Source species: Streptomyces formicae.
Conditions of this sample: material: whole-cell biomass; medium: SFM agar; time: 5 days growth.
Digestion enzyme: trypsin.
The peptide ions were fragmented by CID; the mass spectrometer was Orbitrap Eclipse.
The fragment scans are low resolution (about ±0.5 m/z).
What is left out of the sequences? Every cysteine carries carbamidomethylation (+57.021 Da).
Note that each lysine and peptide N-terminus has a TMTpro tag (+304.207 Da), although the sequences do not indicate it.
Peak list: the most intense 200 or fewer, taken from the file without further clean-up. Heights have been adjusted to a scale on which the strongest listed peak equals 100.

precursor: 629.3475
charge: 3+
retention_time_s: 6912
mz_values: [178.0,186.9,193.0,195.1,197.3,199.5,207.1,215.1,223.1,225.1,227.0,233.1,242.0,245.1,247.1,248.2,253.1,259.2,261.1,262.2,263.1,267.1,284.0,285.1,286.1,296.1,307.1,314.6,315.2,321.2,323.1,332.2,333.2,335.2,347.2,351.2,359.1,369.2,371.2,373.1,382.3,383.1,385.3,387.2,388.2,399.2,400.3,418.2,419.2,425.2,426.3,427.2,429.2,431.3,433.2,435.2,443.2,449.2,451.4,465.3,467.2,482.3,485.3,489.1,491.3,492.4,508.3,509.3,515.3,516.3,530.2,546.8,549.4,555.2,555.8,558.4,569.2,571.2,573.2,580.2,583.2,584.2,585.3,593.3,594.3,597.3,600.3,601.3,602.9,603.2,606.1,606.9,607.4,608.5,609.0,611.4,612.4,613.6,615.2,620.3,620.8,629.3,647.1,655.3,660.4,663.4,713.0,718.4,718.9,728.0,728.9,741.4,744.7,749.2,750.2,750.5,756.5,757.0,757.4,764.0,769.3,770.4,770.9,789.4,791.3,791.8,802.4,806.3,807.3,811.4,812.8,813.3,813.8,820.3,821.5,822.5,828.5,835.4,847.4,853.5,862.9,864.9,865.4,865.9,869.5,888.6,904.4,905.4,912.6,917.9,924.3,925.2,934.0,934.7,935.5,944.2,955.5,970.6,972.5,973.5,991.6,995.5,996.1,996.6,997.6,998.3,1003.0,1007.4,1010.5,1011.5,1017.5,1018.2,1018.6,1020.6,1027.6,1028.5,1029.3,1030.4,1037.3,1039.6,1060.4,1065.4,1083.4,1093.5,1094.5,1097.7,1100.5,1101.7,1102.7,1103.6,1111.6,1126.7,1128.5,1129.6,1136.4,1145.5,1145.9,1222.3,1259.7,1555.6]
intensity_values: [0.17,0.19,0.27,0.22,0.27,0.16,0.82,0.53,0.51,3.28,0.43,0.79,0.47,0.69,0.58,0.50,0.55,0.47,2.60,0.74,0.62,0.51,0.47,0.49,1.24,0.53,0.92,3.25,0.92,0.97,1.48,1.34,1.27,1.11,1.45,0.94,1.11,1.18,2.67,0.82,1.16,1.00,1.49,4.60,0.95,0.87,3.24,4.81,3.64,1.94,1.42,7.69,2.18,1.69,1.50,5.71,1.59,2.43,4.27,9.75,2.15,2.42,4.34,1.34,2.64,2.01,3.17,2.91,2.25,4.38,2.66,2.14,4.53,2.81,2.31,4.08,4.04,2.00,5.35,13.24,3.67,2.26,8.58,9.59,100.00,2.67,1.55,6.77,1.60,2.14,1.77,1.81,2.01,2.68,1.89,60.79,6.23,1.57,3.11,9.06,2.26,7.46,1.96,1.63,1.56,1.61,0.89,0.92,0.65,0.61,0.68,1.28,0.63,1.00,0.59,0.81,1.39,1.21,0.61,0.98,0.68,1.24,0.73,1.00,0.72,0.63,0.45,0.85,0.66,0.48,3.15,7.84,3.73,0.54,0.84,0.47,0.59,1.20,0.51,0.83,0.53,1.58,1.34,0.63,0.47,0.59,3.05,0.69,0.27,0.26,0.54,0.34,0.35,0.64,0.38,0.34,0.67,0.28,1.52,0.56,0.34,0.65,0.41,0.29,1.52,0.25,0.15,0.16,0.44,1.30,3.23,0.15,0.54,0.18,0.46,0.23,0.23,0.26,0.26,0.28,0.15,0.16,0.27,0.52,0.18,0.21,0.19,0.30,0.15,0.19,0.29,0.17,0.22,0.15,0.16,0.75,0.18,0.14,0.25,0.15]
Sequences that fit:
1. SVHLQLDEVVDTAR [fairly high, 90%]
PTMs: only the fixed ones
Theoretical neutral mass: 1885.0230 Da
Share of listed intensity explained: 19%
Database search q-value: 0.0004
Residues whose order the peaks leave open: S1-V2, H3-L4, E8-R14
What each peak is:
611.4,b3-17
612.4,b3-17 13C
435.2,b5^2
573.2,y10^2
549.4,b7^2
1017.5,y9
904.4,y8
371.2,b4^2
491.3,b2
905.4,y8 13C